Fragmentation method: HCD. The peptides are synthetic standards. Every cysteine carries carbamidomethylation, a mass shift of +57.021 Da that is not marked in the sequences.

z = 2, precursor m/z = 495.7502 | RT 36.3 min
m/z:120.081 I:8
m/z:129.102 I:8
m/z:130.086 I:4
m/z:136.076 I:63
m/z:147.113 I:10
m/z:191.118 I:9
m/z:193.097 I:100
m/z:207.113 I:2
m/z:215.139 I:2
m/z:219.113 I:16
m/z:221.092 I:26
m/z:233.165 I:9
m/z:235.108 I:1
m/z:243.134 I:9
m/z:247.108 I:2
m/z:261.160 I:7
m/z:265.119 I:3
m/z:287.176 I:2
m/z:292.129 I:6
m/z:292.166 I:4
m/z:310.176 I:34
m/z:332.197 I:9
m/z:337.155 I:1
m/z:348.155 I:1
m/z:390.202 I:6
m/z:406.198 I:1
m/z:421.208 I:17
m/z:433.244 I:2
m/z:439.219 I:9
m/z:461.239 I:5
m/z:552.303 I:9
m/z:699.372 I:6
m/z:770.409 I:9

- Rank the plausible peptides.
  GYAFIEYK, 99%

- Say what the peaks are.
  193.097 is a_2; 136.076 is Imm-Y; 310.176 is y_2; 221.092 is b_2; 421.208 is y_3-H2O; 219.113 is internal-AF; 147.113 is y_1; 191.118 is internal-AF-CO; 439.219 is y_3; 243.134 is internal-IE; 332.197 is internal-AFI; 552.303 is y_4; 770.409 is y_6; 233.165 is internal-FI-CO; 120.081 is Imm-F; 129.102 is y_1-H2O; 261.160 is internal-FI; 699.372 is y_5; 390.202 is internal-FIE; 292.129 is b_3; 461.239 is internal-AFIE; 130.086 is y_1-NH3; 292.166 is y_2-H2O; 207.113 is internal-YA-CO; 215.139 is internal-IE-CO; 406.198 is internal-IEY; 235.108 is internal-YA

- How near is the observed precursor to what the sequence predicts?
  Expected m/z 495.7502; deviation 0.0 ppm.

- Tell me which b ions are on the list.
  b2 and b3.